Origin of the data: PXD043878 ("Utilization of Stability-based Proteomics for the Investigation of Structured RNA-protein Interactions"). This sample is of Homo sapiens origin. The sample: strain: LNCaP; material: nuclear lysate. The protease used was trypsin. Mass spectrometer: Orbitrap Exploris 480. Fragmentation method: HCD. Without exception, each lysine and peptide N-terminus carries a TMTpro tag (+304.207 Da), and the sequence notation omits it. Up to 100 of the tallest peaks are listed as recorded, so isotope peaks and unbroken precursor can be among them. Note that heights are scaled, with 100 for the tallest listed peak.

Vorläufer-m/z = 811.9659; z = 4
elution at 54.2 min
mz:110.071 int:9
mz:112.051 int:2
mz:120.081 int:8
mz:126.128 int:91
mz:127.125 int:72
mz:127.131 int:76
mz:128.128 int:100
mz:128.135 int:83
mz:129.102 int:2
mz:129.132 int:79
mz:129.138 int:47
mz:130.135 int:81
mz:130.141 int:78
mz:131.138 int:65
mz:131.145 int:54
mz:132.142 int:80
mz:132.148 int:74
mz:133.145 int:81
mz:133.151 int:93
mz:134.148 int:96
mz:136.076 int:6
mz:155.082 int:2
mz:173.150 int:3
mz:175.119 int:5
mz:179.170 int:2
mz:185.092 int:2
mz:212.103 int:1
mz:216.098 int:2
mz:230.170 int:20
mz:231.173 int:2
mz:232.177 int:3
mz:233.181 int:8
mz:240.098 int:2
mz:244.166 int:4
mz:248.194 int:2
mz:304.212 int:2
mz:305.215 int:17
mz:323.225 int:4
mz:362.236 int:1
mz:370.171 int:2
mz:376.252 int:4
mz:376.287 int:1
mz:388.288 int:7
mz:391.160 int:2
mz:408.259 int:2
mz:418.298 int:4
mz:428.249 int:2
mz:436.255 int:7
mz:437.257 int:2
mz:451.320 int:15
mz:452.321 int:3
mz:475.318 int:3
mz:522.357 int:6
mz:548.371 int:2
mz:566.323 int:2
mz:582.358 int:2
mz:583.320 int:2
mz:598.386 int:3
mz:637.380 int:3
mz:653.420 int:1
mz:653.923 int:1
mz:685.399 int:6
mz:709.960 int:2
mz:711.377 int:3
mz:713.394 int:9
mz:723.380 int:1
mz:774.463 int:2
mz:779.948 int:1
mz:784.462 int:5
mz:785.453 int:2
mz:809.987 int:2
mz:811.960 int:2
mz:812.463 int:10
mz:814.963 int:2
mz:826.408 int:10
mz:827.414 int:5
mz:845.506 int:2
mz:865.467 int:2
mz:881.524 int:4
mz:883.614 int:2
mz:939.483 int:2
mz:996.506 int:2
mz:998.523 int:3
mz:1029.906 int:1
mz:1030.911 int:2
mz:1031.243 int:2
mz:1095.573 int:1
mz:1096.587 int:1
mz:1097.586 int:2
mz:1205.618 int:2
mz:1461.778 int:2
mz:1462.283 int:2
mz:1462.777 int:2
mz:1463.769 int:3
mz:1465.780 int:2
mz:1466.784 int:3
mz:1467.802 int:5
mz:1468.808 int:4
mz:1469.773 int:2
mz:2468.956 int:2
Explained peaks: 451.32: y1 +K; 522.36: y2 +A; 637.38: y3 +D; 784.46: y4 +F; 418.30: b1 +L; 774.46: b5; 845.51: b6 +A; 809.99: b10++; 811.96: p++++; 120.08: immonium F; 305.22: cleaved tag; 126.13: tag reporter; 127.13: tag reporter; 127.13: tag reporter; 128.13: tag reporter; 128.14: tag reporter; 129.13: tag reporter; 129.14: tag reporter; 130.14: tag reporter; 130.14: tag reporter; 131.14: tag reporter; 131.15: tag reporter; 132.14: tag reporter; 132.15: tag reporter; 133.15: tag reporter; 133.15: tag reporter; 134.15: tag reporter; 452.32: y1 isotope
Best hit: LIGDAAKNQVAMNPTNTIFDAK - 90%; else MFQDIGVSKDLNEQFKK at M+1 - 10%
Mods: only the fixed ones
Chemical formula: C125[13C]21H241N31[15N]6O42S
Monoisotopic mass: 3243.8107 Da
Explained intensity: 85%
Bond coverage: 8 of 21
Order not fixed by the main ion series: I2-A5, K7-V10, A11-I18